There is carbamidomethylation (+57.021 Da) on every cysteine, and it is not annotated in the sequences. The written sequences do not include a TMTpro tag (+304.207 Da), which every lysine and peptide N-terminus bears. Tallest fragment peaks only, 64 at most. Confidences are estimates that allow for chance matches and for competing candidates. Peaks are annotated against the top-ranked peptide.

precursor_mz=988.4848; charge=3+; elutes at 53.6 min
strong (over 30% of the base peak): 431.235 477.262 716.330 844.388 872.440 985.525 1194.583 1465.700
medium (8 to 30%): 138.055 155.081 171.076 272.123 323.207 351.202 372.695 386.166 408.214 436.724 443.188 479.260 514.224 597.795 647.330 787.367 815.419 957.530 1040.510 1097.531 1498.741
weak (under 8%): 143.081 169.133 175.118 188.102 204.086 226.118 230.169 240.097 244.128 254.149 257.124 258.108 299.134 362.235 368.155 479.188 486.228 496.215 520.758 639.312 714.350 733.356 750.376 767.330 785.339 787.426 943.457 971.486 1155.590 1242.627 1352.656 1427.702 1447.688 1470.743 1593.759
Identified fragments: y1 +R = 175.12; y4 +AGQ = 431.24; y7 +P(ox)GD = 716.33; y8 +A = 787.37; y9 +G = 844.39; y10 +V = 943.46; y11 +P = 1040.51; y11++ = 520.76; y12 +G = 1097.53; y13 +P = 1194.58; y13++ = 597.80; y15 +GT = 1352.66; y16 +P(ox) = 1465.70; y16++ = 733.36; y18 +GA = 1593.76; b1 +G = 362.24; b2 +D = 477.26; b4 +P(ox)G = 647.33; b6 +PA = 815.42; b7 +G = 872.44; b8 +L = 985.53; b10 +P(ox)G = 1155.59; b11 +S = 1242.63; b13 +QG = 1427.70; b14 +A = 1498.74; y14-H2O++ = 639.31; y16-H2O = 1447.69; a6 = 787.43; a8 = 957.53; a14 = 1470.74; int. P(ox)G-CO = 143.08; int. GP = 155.08; int. P(ox)G = 171.08; int. GPA = 226.12; int. P(ox)GS-H2O = 240.10; int. GPV = 254.15; int. QGA = 257.12; int. P(ox)GS = 258.11; int. P(ox)GT = 272.12; int. GAP(ox)G = 299.13; int. PGPV = 351.20; int. P(ox)GSQ = 386.17; int. P(ox)GSQG = 443.19; int. PGPVGA = 479.26; int. P(ox)GSQGA = 514.22
ID: GDP(ox)GPAGLP(ox)GSQGAP(ox)GTPGPVGAP(ox)GDAGQR (moderate)

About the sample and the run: The sample comes from Homo sapiens. Peptides were generated by digestion with trypsin. Data were collected with HCD fragmentation on Orbitrap Exploris 480.